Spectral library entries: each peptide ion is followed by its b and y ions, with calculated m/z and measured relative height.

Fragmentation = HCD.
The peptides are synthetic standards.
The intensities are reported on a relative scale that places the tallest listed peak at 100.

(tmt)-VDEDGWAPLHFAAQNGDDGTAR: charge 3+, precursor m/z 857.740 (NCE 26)
<pre>
175.12 = 7 (y1)
329.24 = 9 (b1)
404.23 = 37 (y4)
444.27 = 39 (b2)
519.25 = 25 (y5)
675.34 = 100 (b10 2+)
680.31 = 55 (y13 2+)
688.34 = 27 (b4)
691.30 = 14 (y7)
745.36 = 9 (b5)
748.87 = 64 (b11 2+)
784.39 = 74 (b12 2+)
785.37 = 73 (y15 2+)
805.34 = 21 (y8)
819.91 = 35 (b13 2+)
820.89 = 21 (y16 2+)
883.94 = 24 (b14 2+)
931.44 = 15 (b6)
933.40 = 18 (y9)
940.96 = 12 (b15 2+)
942.44 = 25 (y18 2+)
1002.47 = 68 (b7)
1004.44 = 36 (y10)
1026.98 = 16 (b17 2+)
1064.48 = 17 (y20 2+)
1075.48 = 50 (y11)
1084.50 = 18 (b18 2+)
1121.99 = 4 (y21 2+)
1212.61 = 36 (b9)
1222.54 = 41 (y12)
1359.60 = 12 (y13)
</pre>

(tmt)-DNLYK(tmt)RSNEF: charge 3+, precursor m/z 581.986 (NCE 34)
<pre>
166.09 = 32 (y1)
295.13 = 4 (y2)
345.20 = 81 (b1)
459.24 = 59 (b2)
505.29 = 6 (y6 2+)
546.83 = 100 (b5 2+)
572.32 = 72 (b3)
586.82 = 15 (y7 2+)
624.88 = 5 (b6 2+)
643.36 = 14 (y8 2+)
652.30 = 6 (y5)
668.39 = 6 (b7 2+)
700.38 = 92 (y9 2+)
735.39 = 13 (b4)
1172.63 = 3 (y7)
</pre>

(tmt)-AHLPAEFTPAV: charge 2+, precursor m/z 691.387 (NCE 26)
<pre>
286.18 = 100 (y3)
301.21 = 4 (b1)
360.22 = 4 (b5 2+)
387.22 = 16 (y4)
424.75 = 22 (b6 2+)
438.27 = 10 (b2)
498.28 = 27 (b7 2+)
548.80 = 33 (b8 2+)
551.35 = 46 (b3)
597.33 = 13 (b9 2+)
632.85 = 22 (b10 2+)
719.44 = 4 (b5)
848.48 = 19 (b6)
995.55 = 26 (b7)
1096.60 = 83 (b8)
</pre>